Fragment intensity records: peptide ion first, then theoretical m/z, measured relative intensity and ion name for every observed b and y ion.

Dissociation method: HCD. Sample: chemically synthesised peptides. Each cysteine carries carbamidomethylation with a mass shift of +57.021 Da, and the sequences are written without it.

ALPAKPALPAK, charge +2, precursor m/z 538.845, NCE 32
147.113 7 y1
185.128 9 b2
218.150 3 y2
282.181 6 b3
315.203 23 y3
362.739 7 y7²⁺
398.258 2 y8²⁺
428.287 3 y4
446.784 100 y9²⁺
481.313 1 b5
499.324 1 y5
503.326 4 y10²⁺
578.366 21 b6
596.377 50 y6
724.472 12 y7
762.487 2 b8
795.509 10 y8
892.561 34 y9

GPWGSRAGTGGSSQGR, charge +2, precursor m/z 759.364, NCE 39
155.081 100 b2
175.119 69 y1
232.140 15 y2
341.161 24 b3
398.182 21 b4
589.287 11 y13²⁺
641.315 21 b6
648.306 28 y7
682.327 14 y14²⁺
730.853 11 y15²⁺
749.354 16 y8
769.374 10 b8
806.375 66 y9
877.412 88 y10
927.443 11 b10
984.465 18 b11
1071.497 15 b12
1158.529 25 b13
1286.587 10 b14
1343.609 13 b15

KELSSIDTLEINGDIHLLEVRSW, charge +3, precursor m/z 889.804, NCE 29
205.097 78 y1
258.145 17 b2
292.129 17 y2
371.229 33 b3
448.230 17 y3
458.261 11 b4
520.288 61 y8²⁺
547.299 44 y4
576.830 44 y9²⁺
658.377 17 b6
662.854 11 y11²⁺
676.341 39 y5
719.875 17 y12²⁺
773.404 39 b7
776.418 22 y13²⁺
789.425 100 y6
840.939 17 y14²⁺
874.452 17 b8
883.452 44 b16²⁺
897.481 17 y15²⁺
902.509 72 y7
939.994 22 b17²⁺
948.005 22 y16²⁺
987.536 22 b9
1005.518 39 y17²⁺
1039.568 50 y8
1061.057 11 b19²⁺
1062.060 17 y18²⁺
1105.576 22 y19²⁺
1116.578 28 b10
1149.092 22 y20²⁺
1152.652 17 y9
1205.634 22 y21²⁺
1270.156 11 y22²⁺
1438.744 17 y12

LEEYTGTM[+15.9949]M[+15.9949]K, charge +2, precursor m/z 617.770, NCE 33
147.113 11 y1
243.134 100 b2
294.148 9 y2
350.654 5 y6²⁺
372.177 31 b3
432.186 2 y7²⁺
441.184 10 y3
542.231 7 y4
599.253 38 y5
700.300 46 y6
863.364 28 y7
992.406 35 y8
1121.449 6 y9

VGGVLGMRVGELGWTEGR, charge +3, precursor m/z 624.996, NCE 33
157.097 10 b2
175.119 3 y1
214.119 30 b3
232.140 12 y2
313.187 7 b4
361.183 2 y3
462.231 9 y4
630.328 5 y11²⁺
648.310 6 y5
695.848 7 y12²⁺
705.331 15 y6
724.359 80 y13²⁺
780.901 100 y14²⁺
818.416 7 y7
830.435 9 y15²⁺
858.946 35 y16²⁺
887.457 93 y17²⁺
1004.480 6 y9
1055.567 4 b11
1103.548 4 y10

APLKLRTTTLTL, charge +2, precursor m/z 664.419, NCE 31
132.102 18 y1
169.097 45 b2
233.150 85 y2
282.181 20 b3
491.806 33 b9²⁺
523.832 9 y9²⁺
548.348 82 b10²⁺
598.872 100 b11²⁺
628.900 45 y11²⁺
805.478 21 y7
881.557 12 b8
918.562 48 y8
982.604 18 b9
1046.657 45 y9
1095.688 51 b10
1159.741 41 y10

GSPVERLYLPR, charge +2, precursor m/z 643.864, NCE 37
145.061 19 b2
175.119 100 y1
242.114 25 b3
272.172 81 y2
341.182 6 b4
385.256 38 y3
409.256 81 y6²⁺
473.777 6 y7²⁺
548.319 56 y4
571.838 56 y9²⁺
615.354 12 y10²⁺
626.326 44 b6
661.403 81 y5
739.410 19 b7
902.473 56 b8
1015.557 69 b9
1112.610 12 b10

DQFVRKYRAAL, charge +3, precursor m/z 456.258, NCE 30
132.102 11 y1
203.139 2 y2
244.093 13 b2
439.272 8 y7²⁺
488.806 19 y8²⁺
562.340 100 y9²⁺
593.341 5 y5
626.370 7 y10²⁺
721.436 2 y6

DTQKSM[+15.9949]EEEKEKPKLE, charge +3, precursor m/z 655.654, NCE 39
148.060 50 y1
217.082 31 b2
261.145 49 y2
345.140 7 b3
389.239 14 y3
436.266 7 y7²⁺
473.235 6 b4
486.292 100 y4
560.267 12 b5
614.387 24 y5
703.348 6 y11²⁺
743.430 16 y6
746.864 15 y12²⁺
810.911 9 y13²⁺
836.345 6 b7
871.525 15 y7
1000.567 9 y8

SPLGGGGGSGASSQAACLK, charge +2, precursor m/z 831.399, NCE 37
147.113 19 y1
185.092 100 b2
260.197 23 y2
298.176 22 b3
355.198 15 b4
412.219 9 b5
420.228 59 y3
469.241 5 b6
491.265 50 y4
526.262 4 b7
562.302 47 y5
583.283 6 b8
670.315 3 b9
690.360 16 y6
727.337 4 b10
739.357 2 y17²⁺
777.392 27 y7
787.883 6 y18²⁺
798.374 12 b11
864.424 38 y8
885.406 5 b12
935.461 11 y9
972.438 2 b13
992.483 25 y10
1079.515 18 y11
1100.497 7 b14
1136.536 15 y12
1171.534 3 b15
1193.558 16 y13
1242.571 1 b16
1250.579 19 y14
1307.601 19 y15
1364.622 49 y16
1477.706 14 y17

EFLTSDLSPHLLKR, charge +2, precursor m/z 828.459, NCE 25
175.119 37 y1
277.118 66 b2
303.214 16 y2
390.202 26 b3
416.298 26 y3
425.767 3 y7²⁺
482.309 9 y8²⁺
491.250 15 b4
529.382 14 y4
539.822 3 y9²⁺
578.282 4 b5
583.338 14 y10²⁺
633.862 60 y11²⁺
666.441 7 y5
690.404 66 y12²⁺
693.309 21 b6
763.494 100 y6
763.938 16 y13²⁺
806.393 18 b7
850.526 81 y7
893.425 8 b8
963.610 54 y8
1078.637 32 y9
1127.537 5 b10
1165.669 65 y10
1240.621 10 b11
1266.716 63 y11
1353.705 7 b12
1379.801 15 y12
1481.800 13 b13

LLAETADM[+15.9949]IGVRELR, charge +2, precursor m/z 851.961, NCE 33
175.119 55 y1
227.175 45 b2
288.203 99 y2
298.213 19 b3
417.246 12 y3
421.764 5 y7²⁺
427.255 11 b4
495.282 100 y8²⁺
528.303 4 b5
552.795 4 y9²⁺
573.347 5 y4
599.340 6 b6
638.838 23 y11²⁺
714.367 20 b7
729.437 8 y6
738.877 12 y13²⁺
795.419 6 y14²⁺
842.521 7 y7
989.556 10 y8
1286.677 4 b12
1528.804 7 b14

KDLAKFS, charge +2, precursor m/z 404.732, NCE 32
106.050 31 y1
244.129 50 b2
253.118 75 y2
352.211 25 b6²⁺
357.213 25 b3
381.213 94 y3
428.250 100 b4
452.250 37 y4
556.345 69 b5
565.334 31 y5
680.361 50 y6